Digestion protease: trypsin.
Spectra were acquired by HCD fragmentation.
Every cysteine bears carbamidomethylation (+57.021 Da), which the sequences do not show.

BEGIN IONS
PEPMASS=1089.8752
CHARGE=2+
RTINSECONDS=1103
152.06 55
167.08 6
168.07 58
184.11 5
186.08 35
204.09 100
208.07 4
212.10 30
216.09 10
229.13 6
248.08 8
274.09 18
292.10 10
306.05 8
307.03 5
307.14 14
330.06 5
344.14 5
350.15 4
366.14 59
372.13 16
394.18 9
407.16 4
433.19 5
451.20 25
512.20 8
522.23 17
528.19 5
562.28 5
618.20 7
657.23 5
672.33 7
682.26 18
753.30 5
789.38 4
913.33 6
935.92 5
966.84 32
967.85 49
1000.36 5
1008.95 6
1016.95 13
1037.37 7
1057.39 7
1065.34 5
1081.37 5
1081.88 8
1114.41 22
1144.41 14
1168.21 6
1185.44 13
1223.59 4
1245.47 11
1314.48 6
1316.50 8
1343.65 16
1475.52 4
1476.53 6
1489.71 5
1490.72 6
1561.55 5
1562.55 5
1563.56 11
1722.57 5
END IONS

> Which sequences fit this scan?
1) MDPNCSCEAGGSCACAGSCK [99%]

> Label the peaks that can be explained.
y2 +CK at 307.14, y3 +S at 394.18, y4 +G at 451.20, y5 +A at 522.23, y6 +C at 682.26, y7 +A at 753.30, y8 +C at 913.33, y9 +S at 1000.36, y10 +G at 1057.39, y11 +G at 1114.41, y12 +A at 1185.44, y13 +E at 1314.48, y15 +SC at 1561.55, y18²⁺ +PNC at 966.84, b5 at 618.20, b9 at 1065.34, y4-H2O at 433.19, prec-NH3²⁺ at 1081.37, internal PNC at 372.13, prec-NH3²⁺ M+1 at 1081.88, y15 M+1 at 1562.55

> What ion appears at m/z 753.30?
mz=753.30; ion=y7; description=the last 7 residues (ACAGSCK), charge 1+